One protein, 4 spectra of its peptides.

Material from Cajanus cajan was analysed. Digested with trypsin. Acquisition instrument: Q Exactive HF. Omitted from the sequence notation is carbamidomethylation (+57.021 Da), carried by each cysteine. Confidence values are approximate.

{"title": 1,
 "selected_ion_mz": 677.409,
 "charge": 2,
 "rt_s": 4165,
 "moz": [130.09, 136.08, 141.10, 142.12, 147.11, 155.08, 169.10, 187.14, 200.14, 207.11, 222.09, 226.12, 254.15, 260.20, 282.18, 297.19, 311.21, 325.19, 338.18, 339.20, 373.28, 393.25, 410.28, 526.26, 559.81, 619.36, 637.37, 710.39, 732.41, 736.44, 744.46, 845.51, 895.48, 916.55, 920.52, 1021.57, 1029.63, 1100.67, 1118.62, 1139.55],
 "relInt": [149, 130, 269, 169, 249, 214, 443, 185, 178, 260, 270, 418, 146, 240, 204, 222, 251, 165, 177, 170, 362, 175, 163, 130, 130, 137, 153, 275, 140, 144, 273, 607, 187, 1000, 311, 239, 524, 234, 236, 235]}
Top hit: VGPALATGNTVILK
How sure: 99%
Fragment assignments: y1-NH3 = 130.09 | internal-PA-CO = 141.10 | y1 = 147.11 | internal-GP = 155.08 | internal-PA = 169.10 | internal-GPA = 226.12 | b3 = 254.15 | y2 = 260.20 | internal-PAL = 282.18 | a4 = 297.19 | b4 = 325.19 | internal-GPAL = 339.20 | y3 = 373.28 | y13-NH3++ = 619.36 | y7 = 744.46 | y8 = 845.51 | y9 = 916.55 | y10 = 1029.63 | y11 = 1100.67

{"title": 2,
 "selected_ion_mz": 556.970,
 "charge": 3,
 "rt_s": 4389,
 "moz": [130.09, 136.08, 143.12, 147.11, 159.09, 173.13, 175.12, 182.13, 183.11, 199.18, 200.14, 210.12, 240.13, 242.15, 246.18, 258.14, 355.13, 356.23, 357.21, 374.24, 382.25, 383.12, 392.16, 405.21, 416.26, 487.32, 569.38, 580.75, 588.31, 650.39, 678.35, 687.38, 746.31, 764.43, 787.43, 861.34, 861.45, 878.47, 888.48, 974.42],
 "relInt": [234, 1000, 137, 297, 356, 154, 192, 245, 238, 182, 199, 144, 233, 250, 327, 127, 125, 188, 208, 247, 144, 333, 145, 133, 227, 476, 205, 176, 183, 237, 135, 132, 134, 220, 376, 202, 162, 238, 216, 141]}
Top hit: EKGIYSLNNYLQVK
How sure: 99%
Fragment assignments: y1-NH3 = 130.09 | imm(Y) = 136.08 | y1 = 147.11 | b2-H2O = 240.13 | internal-LQ = 242.15 | y2 = 246.18 | b2 = 258.14 | y3-H2O = 356.23 | y3-NH3 = 357.21 | y3 = 374.24 | internal-NNY = 392.16 | internal-YLQ = 405.21 | y4 = 487.32 | y5 = 650.39 | b6 = 678.35 | y6 = 764.43 | y7-NH3 = 861.45 | y7 = 878.47

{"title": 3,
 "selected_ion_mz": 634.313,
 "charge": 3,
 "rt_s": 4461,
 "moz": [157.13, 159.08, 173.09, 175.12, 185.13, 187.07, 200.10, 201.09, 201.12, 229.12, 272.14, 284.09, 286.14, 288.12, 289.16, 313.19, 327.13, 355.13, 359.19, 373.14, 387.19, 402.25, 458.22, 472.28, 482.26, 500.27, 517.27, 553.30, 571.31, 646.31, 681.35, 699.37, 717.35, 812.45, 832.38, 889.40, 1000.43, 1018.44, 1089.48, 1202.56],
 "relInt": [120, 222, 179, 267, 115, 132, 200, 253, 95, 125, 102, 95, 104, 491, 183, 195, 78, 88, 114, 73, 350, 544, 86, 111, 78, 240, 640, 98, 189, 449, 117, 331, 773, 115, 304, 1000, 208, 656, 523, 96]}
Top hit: TGEVIAQIAEGDAEDINR
How sure: 99%
Fragment assignments: internal-IA-CO = 157.13 | b2 = 159.08 | internal-AE-CO = 173.09 | y1 = 175.12 | internal-IA = 185.13 | internal-GE = 187.07 | internal-AQ = 200.10 | internal-AE = 201.09 | internal-EV-CO = 201.12 | internal-EV = 229.12 | y2-NH3 = 272.14 | internal-GEV = 286.14 | b3 = 288.12 | y2 = 289.16 | internal-IAQ = 313.19 | a4 = 359.19 | internal-AEGD = 373.14 | b4 = 387.19 | y3 = 402.25 | a5 = 472.28 | b5-H2O = 482.26 | b5 = 500.27 | y4 = 517.27 | b6-H2O = 553.30 | b6 = 571.31 | y5 = 646.31 | b7-H2O = 681.35 | b7 = 699.37 | y6 = 717.35 | b8 = 812.45 | y7 = 832.38 | y8 = 889.40 | y9-H2O = 1000.43 | y9 = 1018.44 | y10 = 1089.48 | y11 = 1202.56

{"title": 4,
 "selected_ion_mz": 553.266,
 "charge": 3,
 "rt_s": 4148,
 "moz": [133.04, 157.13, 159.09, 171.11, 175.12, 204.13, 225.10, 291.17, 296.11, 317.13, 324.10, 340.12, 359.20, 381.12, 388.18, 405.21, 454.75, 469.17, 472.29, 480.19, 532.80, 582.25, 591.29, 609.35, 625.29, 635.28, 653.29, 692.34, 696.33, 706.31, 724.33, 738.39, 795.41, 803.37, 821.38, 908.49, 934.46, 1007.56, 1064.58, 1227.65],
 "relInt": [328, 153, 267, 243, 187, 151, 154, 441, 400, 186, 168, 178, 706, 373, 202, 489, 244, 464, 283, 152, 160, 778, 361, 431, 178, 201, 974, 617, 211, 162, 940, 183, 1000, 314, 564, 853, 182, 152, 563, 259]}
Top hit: HSDEIAALETWNSGK
How sure: 99%
Fragment assignments: imm(W) = 159.09 | y2 = 204.13 | b2 = 225.10 | y3 = 291.17 | b3 = 340.12 | y4-NH3 = 388.18 | y4 = 405.21 | b4 = 469.17 | b5 = 582.25 | y5 = 591.29 | a6 = 625.29 | b6-H2O = 635.28 | b6 = 653.29 | y6 = 692.34 | a7 = 696.33 | b7-H2O = 706.31 | b7 = 724.33 | y7-H2O = 803.37 | y7 = 821.38 | y8 = 934.46

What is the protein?
aldehyde dehydrogenase (NAD(+)) (KK1_046552, A0A151QQW4).

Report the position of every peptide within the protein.
TGEVIAQIAEGDAEDINR (78-95), HSDEIAALETWNSGK (131-145), VGPALATGNTVILK (212-225), EKGIYSLNNYLQVK (509-522).

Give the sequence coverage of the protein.
Out of 534 residues, 61; that is 11%.